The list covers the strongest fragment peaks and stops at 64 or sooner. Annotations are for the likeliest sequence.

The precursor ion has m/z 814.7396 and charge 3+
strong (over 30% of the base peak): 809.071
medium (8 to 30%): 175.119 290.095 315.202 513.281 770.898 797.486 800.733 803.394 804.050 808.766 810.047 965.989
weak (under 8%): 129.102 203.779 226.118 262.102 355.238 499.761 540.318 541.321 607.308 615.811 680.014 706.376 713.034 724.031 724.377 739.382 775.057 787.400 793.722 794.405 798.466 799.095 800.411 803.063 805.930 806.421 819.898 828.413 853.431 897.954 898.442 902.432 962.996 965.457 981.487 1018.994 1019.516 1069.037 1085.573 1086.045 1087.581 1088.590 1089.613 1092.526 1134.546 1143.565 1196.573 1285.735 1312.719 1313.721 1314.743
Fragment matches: 175.12: y1 +R, 513.28: y5, 499.76: y9²⁺, 607.31: y11²⁺ +SQ, 706.38: y13²⁺ +VV, 770.90: y14²⁺ +E, 828.41: y15²⁺ +D, 290.10: b2 +CW, 787.40: b6, 902.43: b7 +D, 965.46: b16²⁺, 1086.05: b19²⁺ +PSG, 1134.55: b20²⁺ +P, 739.38: y7-NH3, 853.43: y8-NH3, 981.49: y9-NH3, 1196.57: y11-NH3, 819.90: y15-NH3²⁺, 897.95: y16-NH3²⁺, 262.10: a2, 809.07: p-NH3³⁺
Suggested sequence: CWVNKRDEVVSQQNSRPSGPR
ID confidence: fairly confident, 90%
Competing matches: n/a
Monoisotopic mass: 2441.1982 Da
Species: Akkermansia muciniphila
Observed mass: 2441.197 Da

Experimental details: This one is from Akkermansia muciniphila ATCC BAA-835. The sample: strain: MucT (ATCC BAA-835); material: cells; medium: basal medium; treatment: vehicle control; time: 21 h. Peptides were generated by digestion with trypsin. Tandem mass spectra were obtained on Orbitrap Exploris 480 by means of HCD fragmentation.